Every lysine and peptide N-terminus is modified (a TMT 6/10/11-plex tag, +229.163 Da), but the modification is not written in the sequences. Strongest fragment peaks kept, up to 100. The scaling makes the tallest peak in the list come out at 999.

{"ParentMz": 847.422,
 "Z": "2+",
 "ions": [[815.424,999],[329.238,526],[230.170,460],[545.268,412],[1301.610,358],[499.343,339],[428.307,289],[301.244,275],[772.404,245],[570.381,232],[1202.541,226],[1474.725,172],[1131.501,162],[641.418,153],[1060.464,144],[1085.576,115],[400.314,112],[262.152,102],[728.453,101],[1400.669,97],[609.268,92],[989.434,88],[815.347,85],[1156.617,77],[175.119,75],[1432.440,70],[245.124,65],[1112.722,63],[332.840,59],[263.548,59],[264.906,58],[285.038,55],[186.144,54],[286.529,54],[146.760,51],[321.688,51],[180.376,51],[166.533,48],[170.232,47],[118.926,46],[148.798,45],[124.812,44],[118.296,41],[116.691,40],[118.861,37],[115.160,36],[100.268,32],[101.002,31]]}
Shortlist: {"VVAAASGGAGDAM(ox)ESR": "99%"}
Mods: oxidation on M13 | Calculated monoisotopic mass: 1692.8304 Da | Intensity explained: 76% | Bond coverage: 10 of 15 | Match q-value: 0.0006 | Protein: Atlastin GTPase 3 (ATL3, A0A8C0MPZ3) | Species: Canis lupus | Precursor neutral mass: 1692.829 Da
Peak identities:
m/z 175.12: y1
m/z 262.15: y2
m/z 609.27: y5
m/z 329.24: b1
m/z 428.31: b2
m/z 499.34: b3
m/z 570.38: b4
m/z 641.42: b5
m/z 728.45: b6
m/z 1085.58: b11
m/z 1156.62: b12
m/z 245.12: y2-NH3
m/z 545.27: y5-CH4SO
m/z 989.43: y11-CH4SO
m/z 1060.46: y12-CH4SO
m/z 1131.50: y13-CH4SO
m/z 1202.54: y14-CH4SO
m/z 1301.61: y15-CH4SO
m/z 301.24: a1
m/z 400.31: a2
m/z 815.42: precursor-CH4SO++
m/z 230.17: tag ion

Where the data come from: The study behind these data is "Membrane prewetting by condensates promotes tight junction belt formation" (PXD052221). Sample origin: Canis lupus familiaris. Experimental condition: strain: MDCK-II. enzyme=trypsin. Measured on Orbitrap Fusion Lumos.